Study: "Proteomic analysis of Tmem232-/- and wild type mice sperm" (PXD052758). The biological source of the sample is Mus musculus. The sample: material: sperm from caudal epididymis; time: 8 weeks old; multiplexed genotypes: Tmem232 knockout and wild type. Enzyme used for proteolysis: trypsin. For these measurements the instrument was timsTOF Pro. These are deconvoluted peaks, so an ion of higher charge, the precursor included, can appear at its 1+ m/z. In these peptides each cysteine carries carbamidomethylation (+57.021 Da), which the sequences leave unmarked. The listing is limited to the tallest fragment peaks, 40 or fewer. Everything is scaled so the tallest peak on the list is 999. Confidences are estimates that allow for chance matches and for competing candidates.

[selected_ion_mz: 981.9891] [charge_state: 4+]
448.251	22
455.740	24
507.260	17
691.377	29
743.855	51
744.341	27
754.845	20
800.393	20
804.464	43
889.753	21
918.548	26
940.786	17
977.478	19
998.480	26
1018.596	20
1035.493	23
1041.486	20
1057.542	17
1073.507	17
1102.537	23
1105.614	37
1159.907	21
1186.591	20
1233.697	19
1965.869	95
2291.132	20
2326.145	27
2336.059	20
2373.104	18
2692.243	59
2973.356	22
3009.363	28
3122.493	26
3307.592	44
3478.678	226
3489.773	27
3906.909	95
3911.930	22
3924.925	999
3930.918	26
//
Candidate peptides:
1) YGVKPHDIFEANDLFENTNHTQVQSTLLALASMAK and a sodium ion in place of a proton (+21.982 Da), position not fixed by the fragments, 0.40
Neutral mass: 3923.927 Da
Fragment assignments: 448.25 -> b4 | 455.74 -> b8++ | 507.26 -> y5 | 691.38 -> y7 | 743.86 -> b13++ | 800.39 -> b14++ | 804.46 -> y8 | 940.79 -> b24+++ | 977.48 -> precursor-H2O++++ | 1018.60 -> y10 | 1057.54 -> b9 | 1102.54 -> b29+++ | 1105.61 -> y11 | 1159.91 -> y31+++ | 1186.59 -> b10 | 1233.70 -> y12 | 2326.15 -> y21 | 2692.24 -> b23 | 3489.77 -> b31 | 3924.93 -> precursor